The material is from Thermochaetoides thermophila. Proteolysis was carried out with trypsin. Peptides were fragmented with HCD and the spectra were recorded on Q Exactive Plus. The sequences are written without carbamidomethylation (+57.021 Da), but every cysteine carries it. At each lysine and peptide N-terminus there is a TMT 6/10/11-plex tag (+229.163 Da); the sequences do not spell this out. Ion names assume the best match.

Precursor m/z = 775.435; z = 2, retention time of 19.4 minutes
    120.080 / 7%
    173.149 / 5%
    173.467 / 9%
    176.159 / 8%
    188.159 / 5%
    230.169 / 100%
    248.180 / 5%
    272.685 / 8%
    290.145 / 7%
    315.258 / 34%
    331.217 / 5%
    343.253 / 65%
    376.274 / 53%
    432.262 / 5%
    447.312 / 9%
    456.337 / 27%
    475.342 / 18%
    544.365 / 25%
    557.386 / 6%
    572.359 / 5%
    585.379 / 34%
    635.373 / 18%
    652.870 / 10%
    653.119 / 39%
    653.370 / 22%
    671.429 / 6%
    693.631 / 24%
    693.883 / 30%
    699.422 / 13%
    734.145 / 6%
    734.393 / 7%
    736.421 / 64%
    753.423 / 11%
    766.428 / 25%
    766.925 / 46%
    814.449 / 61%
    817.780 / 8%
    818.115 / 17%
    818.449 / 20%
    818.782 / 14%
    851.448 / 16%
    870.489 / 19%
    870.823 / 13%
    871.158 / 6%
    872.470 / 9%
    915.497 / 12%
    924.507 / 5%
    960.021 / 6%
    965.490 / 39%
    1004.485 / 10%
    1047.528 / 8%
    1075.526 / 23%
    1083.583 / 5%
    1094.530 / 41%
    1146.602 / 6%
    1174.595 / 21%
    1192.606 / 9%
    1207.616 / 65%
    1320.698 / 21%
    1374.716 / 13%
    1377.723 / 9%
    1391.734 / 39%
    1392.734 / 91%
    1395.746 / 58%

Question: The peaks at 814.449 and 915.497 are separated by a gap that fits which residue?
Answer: Peak-to-peak difference 101.048; matches threonine (T), residue mass 101.048.

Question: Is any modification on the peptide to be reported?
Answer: Negative.

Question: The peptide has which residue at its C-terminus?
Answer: Lysine (K)

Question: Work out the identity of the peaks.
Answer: 230.17 tag ion, 315.26 a1, 343.25 b1, 376.27 y1, 456.34 b2, 475.34 y2, 557.39 a3, 585.38 b3, 635.37 y3, 671.43 a4, 699.42 b4, 736.42 y4, 766.43 prec-18^2, 766.93 prec-17^2, 814.45 b5, 851.45 y5, 915.50 b6, 965.49 y6, 1047.53 a7, 1075.53 b7, 1094.53 y7, 1146.60 a8, 1174.60 b8, 1207.62 y8

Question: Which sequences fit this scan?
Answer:
- ILENDTCVK | 0.99